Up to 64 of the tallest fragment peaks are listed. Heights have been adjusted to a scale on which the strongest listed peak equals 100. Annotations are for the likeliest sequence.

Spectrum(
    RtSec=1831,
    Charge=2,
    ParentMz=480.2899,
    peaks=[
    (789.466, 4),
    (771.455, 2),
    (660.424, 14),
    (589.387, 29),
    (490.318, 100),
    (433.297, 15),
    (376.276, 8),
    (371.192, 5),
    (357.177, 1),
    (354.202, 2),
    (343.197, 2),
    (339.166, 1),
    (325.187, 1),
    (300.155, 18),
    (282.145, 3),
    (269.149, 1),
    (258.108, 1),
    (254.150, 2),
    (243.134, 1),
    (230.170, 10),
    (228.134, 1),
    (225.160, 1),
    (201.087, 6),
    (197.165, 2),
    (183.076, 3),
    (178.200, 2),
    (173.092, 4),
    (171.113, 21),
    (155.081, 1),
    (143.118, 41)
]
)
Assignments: 143.118: a2, 171.113: b2, 173.092: int. EA-CO, 183.076: int. EA-H2O, 201.087: int. EA, 228.134: int. AVG, 230.170: whole tag, 243.134: int. IE, 282.145: b3-H2O, 300.155: b3, 343.197: a4, 357.177: int. EAVG, 371.192: b4, 376.276: y1, 433.297: y2, 490.318: y3, 589.387: y4, 660.424: y5, 771.455: y6-H2O, 789.466: y6
Top hit: GIEAVGGK[TMT6plex]
Probability correct: 99%
Runners-up: none
Monoisotopic mass: 958.5650 Da
Explained intensity: 95%
Cleavages seen: 6 of 7
Protein: Cytochrome b-c1 complex subunit 2, mitochondrial (Uqcrc2, Q9DB77)
Location: 102-109
Protein's organism: Mus musculus
Order not fixed by the main ion series: G1-I2

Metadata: Sample source (organism): Mus musculus. Recorded for this sample: run type: fraction series; material: liver; genotype: Hlcs floxed; time: 24 h fasted; tmt mix: eGFP-injected control and iCre-injected Hlcs liver knockout; fraction: 24. The digest was prepared with trypsin. Fragment spectra were generated by HCD and measured on Orbitrap Fusion Lumos.